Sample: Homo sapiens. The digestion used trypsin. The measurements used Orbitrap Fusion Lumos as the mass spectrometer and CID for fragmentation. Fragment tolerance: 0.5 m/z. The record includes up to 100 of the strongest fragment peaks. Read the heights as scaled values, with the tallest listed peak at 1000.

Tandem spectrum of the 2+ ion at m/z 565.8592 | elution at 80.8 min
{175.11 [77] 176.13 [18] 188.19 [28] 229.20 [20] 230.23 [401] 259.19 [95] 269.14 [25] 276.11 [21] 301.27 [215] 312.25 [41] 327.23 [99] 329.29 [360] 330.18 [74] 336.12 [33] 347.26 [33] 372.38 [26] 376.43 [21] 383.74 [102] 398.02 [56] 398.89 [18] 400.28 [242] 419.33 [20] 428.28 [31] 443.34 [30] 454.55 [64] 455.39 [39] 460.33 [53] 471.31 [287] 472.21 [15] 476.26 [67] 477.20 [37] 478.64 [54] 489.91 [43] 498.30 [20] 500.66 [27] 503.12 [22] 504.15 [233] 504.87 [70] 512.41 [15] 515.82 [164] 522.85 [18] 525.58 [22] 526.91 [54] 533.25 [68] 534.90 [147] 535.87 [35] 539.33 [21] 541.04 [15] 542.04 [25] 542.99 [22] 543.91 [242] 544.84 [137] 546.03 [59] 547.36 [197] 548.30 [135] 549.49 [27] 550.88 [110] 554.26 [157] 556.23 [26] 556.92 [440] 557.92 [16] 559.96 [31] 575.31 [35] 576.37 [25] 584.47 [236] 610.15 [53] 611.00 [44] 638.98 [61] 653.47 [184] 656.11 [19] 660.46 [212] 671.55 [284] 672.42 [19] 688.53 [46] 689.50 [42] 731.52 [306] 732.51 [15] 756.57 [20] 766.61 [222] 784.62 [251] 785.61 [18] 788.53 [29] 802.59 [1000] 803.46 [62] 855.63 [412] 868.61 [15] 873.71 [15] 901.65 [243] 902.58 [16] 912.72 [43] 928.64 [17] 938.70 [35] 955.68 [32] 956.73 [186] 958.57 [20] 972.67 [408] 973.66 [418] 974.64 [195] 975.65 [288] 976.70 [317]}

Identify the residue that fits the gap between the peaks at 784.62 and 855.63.
Delta = 71.01; match: alanine (A) (residue mass 71.04).

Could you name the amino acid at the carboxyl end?
R (arginine).

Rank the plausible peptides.
* [+229.1629]-VAAISLATR [99%]

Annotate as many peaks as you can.
y1 = 175.11 | y3 = 347.26 | y4 = 460.33 | y5 = 547.36 | y6 = 660.46 | y7 = 731.52 | y8 = 802.59 | b1 = 329.29 | b2 = 400.28 | b3 = 471.31 | b4 = 584.47 | b5 = 671.55 | b6 = 784.62 | b7 = 855.63 | b8 = 956.73 | y2-NH3 = 259.19 | b5-H2O = 653.47 | b6-H2O = 766.61 | b8-H2O = 938.70 | a1 = 301.27 | a2 = 372.38 | parent-H2O++ = 556.92 | b3 isotope = 472.21 | b5 isotope = 672.42 | y7 isotope = 732.51 | y8 isotope = 803.46

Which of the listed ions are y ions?
y1, y3, y4, y5, y6, y7 and y8.

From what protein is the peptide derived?
ATP-dependent RNA helicase DHX33 (DHX33, Q9H6R0), residues 130 to 138.